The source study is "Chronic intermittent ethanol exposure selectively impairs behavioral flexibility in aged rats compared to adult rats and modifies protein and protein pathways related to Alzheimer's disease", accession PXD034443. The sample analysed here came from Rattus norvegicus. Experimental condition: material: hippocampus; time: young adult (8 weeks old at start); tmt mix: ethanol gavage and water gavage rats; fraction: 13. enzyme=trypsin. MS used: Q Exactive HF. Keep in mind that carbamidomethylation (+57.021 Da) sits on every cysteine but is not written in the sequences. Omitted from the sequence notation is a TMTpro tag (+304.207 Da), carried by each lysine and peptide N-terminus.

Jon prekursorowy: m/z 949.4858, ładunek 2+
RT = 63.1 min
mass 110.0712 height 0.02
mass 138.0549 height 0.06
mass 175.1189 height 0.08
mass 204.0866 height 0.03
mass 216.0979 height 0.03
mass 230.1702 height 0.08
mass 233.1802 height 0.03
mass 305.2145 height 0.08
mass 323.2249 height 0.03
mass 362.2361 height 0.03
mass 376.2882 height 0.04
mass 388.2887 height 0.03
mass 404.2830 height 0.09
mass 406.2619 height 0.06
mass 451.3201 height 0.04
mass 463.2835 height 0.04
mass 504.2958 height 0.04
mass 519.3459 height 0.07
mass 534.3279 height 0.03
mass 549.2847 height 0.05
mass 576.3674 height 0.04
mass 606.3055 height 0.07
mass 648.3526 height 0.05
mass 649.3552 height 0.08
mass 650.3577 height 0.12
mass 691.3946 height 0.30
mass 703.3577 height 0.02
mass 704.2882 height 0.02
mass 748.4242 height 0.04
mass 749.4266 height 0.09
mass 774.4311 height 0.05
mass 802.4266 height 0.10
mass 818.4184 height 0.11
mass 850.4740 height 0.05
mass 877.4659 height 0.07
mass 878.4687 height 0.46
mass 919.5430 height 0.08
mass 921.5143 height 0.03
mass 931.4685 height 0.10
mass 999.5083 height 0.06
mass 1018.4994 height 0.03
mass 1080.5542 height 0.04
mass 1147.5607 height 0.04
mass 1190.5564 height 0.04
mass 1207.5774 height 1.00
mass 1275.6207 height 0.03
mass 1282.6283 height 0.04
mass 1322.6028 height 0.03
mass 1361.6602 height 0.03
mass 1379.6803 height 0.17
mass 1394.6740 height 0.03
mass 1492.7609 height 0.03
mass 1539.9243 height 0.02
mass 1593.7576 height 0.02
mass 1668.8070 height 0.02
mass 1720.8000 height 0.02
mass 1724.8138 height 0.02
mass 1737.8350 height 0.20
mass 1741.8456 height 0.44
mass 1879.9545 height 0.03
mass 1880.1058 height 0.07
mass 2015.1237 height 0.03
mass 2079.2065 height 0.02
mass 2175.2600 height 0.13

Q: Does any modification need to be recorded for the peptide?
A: No reportable modification.

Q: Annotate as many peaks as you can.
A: y1 (175.1189) | y4 (504.2958) | y7 (818.4184) | y10 (1207.5774) | y11 (1322.6028) | b1 (362.2361) | b2 (463.2835) | b3 (576.3674) | b4 (691.3946) | b7 (1080.5542) | b10 (1394.6740) | y10-NH3 (1190.5564) | int. PYEGQE (704.2882) | whole tag (305.2145)

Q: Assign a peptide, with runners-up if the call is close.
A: GTLDPYEGQEVMVR
Confidence in the match: 0.99

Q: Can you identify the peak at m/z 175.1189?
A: The signal at m/z 175.1189 is annotated y1: the last residue (R), charge 1+.